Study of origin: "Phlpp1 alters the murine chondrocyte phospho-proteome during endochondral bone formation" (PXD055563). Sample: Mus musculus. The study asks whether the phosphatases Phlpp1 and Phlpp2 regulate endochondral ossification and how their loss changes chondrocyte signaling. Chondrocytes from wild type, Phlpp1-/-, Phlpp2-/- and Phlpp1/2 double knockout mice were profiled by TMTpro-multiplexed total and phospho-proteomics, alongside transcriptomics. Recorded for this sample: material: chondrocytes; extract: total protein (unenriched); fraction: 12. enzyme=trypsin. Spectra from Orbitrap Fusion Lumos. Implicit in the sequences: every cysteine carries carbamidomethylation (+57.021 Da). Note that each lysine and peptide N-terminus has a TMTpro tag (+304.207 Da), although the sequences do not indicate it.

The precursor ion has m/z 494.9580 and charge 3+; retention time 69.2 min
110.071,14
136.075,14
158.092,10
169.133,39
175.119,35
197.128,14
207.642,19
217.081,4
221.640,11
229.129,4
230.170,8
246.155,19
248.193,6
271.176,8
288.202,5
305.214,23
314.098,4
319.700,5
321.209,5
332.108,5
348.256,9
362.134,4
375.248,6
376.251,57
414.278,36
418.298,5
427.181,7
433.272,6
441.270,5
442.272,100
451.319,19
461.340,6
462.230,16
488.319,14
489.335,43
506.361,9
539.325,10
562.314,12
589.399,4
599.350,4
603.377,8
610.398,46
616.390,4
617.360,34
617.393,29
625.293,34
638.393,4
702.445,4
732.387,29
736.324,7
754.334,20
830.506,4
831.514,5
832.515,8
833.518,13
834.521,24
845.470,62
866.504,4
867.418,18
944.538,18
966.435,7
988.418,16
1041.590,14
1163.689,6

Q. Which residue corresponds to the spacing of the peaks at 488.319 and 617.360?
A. The gap amounts to 129.041; the matching residue is glutamate (E) at residue mass 129.043.

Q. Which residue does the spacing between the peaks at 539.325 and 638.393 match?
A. The interval measures 99.068 and matches valine (V), residue mass 99.068.

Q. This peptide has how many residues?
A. The peptide is 10 residues long.

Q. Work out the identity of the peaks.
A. 175.12 y1, 288.20 y2, 488.32 y4, 617.36 y5, 732.39 y6, 845.47 y7, 944.54 y8, 1041.59 y9, 442.27 b1, 221.64 b1^2, 539.33 b2, 638.39 b3, 319.70 b3^2, 866.50 b5, 158.09 y1-NH3, 271.18 y2-NH3, 599.35 y5-H2O, 414.28 a1, 610.40 a3, 169.13 internal PV-CO, 197.13 internal PV, 217.08 internal ES, 314.10 internal DES-H2O, 332.11 internal DES, 110.07 immonium H, 305.21 whole tag

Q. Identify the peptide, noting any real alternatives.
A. HPVLDESLIR
Posterior probability: 99%

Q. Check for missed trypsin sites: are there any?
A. No.

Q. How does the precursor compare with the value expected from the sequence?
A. Compared with the calculated m/z (494.9582), the error amounts to -0.3 ppm.